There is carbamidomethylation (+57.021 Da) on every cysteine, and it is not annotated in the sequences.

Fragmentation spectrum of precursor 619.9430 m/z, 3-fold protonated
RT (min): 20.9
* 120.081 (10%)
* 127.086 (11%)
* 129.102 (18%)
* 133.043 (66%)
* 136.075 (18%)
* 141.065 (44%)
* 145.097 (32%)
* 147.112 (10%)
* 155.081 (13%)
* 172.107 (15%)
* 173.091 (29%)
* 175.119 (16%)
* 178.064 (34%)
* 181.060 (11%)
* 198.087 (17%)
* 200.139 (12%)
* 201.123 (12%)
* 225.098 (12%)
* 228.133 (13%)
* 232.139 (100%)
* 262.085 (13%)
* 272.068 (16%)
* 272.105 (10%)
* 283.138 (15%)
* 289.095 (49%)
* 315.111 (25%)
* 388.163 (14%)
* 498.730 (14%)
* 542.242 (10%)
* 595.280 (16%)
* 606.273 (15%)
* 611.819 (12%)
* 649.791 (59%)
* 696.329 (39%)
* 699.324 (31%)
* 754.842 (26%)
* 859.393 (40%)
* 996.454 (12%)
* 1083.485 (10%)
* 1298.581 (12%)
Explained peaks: 120.08 -> Imm-F; 133.04 -> Imm-C(cam); 136.08 -> Imm-Y; 145.10 -> a2; 155.08 -> b2-H2O; 173.09 -> b2; 175.12 -> y1; 200.14 -> QV-CO internal; 225.10 -> SH internal; 228.13 -> QV internal; 232.14 -> y2; 262.09 -> TC internal; 289.10 -> CQ internal; 315.11 -> b3-H2O; 388.16 -> CQV internal; 498.73 -> y8++; 542.24 -> y9++; 595.28 -> y5; 606.27 -> y11++; 649.79 -> y12++; 696.33 -> y6; 699.32 -> y13++; 754.84 -> y14-NH3++; 859.39 -> y7; 996.45 -> y8; 1083.49 -> y9; 1298.58 -> y12
Best match: ATCQVSGASHYTTFDGR [99%]
Modified residues: only the fixed ones; Precursor mass error: -2.1 ppm; Intensity explained: 76%; Cleavages seen: 11 of 16; Order taken from the database: A1-T2, C3-Q4, G7-A8, T13-D15

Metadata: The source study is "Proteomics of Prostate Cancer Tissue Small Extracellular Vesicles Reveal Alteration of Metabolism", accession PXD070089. Species sampled: Mus musculus. Recorded for this sample: material: prostate tissue small extracellular vesicles; extract: ultracentrifugation with iodixanol density cushion. Cleavage enzyme: trypsin. For these measurements the instrument was Q Exactive HF and fragmentation was done by HCD.